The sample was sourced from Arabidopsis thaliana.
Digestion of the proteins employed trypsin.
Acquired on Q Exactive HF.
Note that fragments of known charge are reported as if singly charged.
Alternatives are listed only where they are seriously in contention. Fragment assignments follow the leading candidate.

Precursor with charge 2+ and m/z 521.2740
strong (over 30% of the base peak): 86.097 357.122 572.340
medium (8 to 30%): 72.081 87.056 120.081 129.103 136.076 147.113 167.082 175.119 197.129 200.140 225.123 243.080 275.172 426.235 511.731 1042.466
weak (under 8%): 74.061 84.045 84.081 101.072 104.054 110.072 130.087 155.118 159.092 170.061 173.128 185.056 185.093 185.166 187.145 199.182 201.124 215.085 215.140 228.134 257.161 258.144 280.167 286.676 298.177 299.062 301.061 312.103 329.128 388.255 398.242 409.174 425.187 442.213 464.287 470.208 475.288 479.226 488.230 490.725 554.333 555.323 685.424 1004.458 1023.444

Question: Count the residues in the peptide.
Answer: Length: 9 residues.

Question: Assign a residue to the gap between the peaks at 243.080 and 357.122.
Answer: With a residue mass of 114.043, asparagine (N) matches the gap of 114.042.

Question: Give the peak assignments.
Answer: a1 = 84.045, imm K-NH3 = 84.081, imm L/I = 86.097, imm N = 87.056, imm Q = 101.072, imm M = 104.054, y1-H2O = 129.103, y1-NH3 = 130.087, y1 = 147.113, internal-PS-H2O = 167.082, internal-SL-CO = 173.128, internal-PS = 185.093, internal-NL-CO = 200.140, internal-SL = 201.124, a2 = 215.085, internal-NL = 228.134, b2 = 243.080, y2-H2O = 257.161, y2-NH3 = 258.144, y2 = 275.172, internal-LPS-H2O = 280.167, y5 2+ = 286.676, internal-LPS = 298.177, a3 = 329.128, b3 = 357.122, y3 = 388.255, internal-PSLQ = 426.235, a4 = 442.213, b4 = 470.208, y4 = 475.288, y5-H2O = 554.333, y5 = 572.340, y6 = 685.424

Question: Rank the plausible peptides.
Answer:
1. [Gln->pyro-Glu]-QMNLPSLQK (99%)

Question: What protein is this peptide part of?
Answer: Vacuolar protein sorting-associated protein 2 homolog 1 (VPS2.1, Q9SKI2), residues 117 to 125; number of other genes with the same peptide: 2.